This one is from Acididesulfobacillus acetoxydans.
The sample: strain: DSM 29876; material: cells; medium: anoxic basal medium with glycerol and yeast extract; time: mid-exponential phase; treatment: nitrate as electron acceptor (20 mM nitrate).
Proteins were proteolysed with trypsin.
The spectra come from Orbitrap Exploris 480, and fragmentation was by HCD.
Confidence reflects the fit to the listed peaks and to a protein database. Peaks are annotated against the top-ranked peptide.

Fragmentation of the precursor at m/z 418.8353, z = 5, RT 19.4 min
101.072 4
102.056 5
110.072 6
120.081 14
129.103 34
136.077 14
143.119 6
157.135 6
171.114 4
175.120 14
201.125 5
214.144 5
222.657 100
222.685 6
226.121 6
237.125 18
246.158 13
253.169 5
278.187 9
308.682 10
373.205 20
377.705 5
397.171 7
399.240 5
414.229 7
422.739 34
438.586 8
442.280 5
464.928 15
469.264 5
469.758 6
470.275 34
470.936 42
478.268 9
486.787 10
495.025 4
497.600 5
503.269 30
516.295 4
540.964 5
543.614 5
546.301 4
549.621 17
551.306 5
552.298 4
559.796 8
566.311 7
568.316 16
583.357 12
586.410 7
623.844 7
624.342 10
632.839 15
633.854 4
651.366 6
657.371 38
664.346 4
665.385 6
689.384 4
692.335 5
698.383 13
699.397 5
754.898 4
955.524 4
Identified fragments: 175.120 y1+, 246.158 y2+, 568.316 y10++, 464.928 y12+++, 698.383 b6+, 414.229 b7++, 955.524 b8+, 478.268 b8++, 664.346 b12++, 559.796 y10-NH3++, 623.844 y11-NH3++, 469.264 b8-H2O++, 469.758 b8-NH3++, 101.072 a1+, 102.056 imm. E, 136.077 imm. Y, 624.342 y11-NH3++ isotope
Best candidate: QTQRALEKGSVERVYVAR, 0.90
Mods: none | Formula: C89H152N30O28 | Calculated mass: 2089.1392 Da | Source protein: 50S ribosomal protein L30e-like (DEACI_0787, A0A8S0Y1Z5) | Position in protein: 18-35 | Measured neutral mass: 2089.140 Da | Stretches of unproven order: Q1-L6, G9-E12, R13-V16